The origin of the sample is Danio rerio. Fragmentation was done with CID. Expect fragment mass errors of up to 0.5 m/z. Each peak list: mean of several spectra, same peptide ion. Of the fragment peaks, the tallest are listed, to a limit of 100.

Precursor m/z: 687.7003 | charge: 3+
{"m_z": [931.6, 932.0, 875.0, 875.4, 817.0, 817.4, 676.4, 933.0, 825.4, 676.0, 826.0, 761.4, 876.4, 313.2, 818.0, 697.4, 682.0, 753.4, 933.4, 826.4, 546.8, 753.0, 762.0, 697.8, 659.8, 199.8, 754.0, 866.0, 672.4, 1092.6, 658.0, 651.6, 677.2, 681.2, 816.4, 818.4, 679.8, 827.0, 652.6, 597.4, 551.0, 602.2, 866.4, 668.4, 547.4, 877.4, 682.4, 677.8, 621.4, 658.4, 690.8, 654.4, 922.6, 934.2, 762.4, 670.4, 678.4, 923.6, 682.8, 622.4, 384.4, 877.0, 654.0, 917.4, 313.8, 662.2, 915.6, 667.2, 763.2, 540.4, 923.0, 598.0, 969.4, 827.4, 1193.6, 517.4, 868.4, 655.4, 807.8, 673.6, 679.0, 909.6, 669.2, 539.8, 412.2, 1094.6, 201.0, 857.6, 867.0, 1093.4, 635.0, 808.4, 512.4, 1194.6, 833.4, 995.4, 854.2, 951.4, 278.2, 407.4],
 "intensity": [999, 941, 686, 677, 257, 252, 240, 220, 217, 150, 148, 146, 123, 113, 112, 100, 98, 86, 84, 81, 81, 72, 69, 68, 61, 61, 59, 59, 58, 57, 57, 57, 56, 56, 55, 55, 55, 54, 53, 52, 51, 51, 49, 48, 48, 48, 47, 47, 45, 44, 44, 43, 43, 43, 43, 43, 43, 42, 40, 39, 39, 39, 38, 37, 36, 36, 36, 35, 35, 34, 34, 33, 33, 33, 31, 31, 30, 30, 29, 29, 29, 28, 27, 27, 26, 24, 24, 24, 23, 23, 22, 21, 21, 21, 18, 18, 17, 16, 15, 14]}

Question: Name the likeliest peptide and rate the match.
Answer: AQIVQQSLTPYAEDLKEK (prob. 99%)

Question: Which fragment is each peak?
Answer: 313.2 (b(3)) | 412.2 (b(4)) | 517.4 (y(4)) | 540.4 (b(5)) | 546.8 (y(9)²⁺) | 668.4 (b(6)) | 682.0 (parent-H2O³⁺) | 697.4 (y(12)²⁺) | 761.4 (y(6) or y(13)²⁺) | 825.4 (y(14)²⁺) | 868.4 (b(8)) | 875.0 (y(15)²⁺) | 931.6 (y(16)²⁺) | 969.4 (b(9)) | 1092.6 (y(9)) | 1093.4 (y(9) isotope) | 1193.6 (y(10)) | 1194.6 (y(10) isotope)